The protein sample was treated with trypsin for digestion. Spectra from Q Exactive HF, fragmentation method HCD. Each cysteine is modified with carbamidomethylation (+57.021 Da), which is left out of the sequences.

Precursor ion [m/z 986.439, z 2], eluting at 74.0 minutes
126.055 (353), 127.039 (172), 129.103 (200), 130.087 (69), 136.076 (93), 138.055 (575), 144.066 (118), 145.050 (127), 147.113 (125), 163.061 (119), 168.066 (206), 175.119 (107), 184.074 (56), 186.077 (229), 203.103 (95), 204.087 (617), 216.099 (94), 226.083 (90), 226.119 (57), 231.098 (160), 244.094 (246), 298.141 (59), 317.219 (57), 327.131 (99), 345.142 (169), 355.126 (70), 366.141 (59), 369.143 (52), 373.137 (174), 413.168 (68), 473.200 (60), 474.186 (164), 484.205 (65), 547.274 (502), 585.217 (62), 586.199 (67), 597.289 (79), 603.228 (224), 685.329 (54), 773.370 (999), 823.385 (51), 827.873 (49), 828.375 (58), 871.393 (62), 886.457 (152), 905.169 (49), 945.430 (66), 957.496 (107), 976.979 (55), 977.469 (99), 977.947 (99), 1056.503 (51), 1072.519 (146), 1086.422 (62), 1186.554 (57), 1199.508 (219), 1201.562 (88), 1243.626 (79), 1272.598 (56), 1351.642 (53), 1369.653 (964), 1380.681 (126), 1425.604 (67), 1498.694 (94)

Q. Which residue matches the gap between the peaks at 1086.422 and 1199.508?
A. Here the gap is 113.086, a match for leucine or isoleucine (L/I) with its residue mass of 113.084.

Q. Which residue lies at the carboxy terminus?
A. Lysine, written K.

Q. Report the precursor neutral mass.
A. 1970.863 Da = 2 × (m/z − 1.00728).

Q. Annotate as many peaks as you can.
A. y7 773.370 | y13 1369.653 | y5 547.274 | int(EN) 244.094 | b5 603.228 | b11 1199.508 | y1-H2O 129.103 | int(ENE) 373.137 | b3 345.142 | b4 474.186 | b2 231.098 | y8 886.457 | y10 1072.519 | y1 147.113 | y9 957.496 | b3-H2O 327.131 | a2 203.103 | int(EN-CO) 216.099 | y14 1498.694 | int(EN-H2O) 226.083 | y11 1201.562 | int(PAEDAL) 597.289 | int(ENE-H2O) 355.126 | y1-NH3 130.087 | int(PAED) 413.168 | b5-NH3 586.199 | b13 1425.604 | int(PAEDA) 484.205 | y16²⁺ 871.393 | b10 1086.422 | b5-H2O 585.217 | int(EPA) 298.141 | y12 1272.598 | y13²⁺ 685.329 | y13-H2O 1351.642

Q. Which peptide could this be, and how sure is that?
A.
  TENEEPAEDALPEPSSEK (firm)

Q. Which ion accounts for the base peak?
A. Ion y7 is the peak at m/z 773.370: the last 7 residues (PEPSSEK), charge 1+.

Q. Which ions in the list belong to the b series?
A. b2, b3, b4, b5, b10, b11 and b13.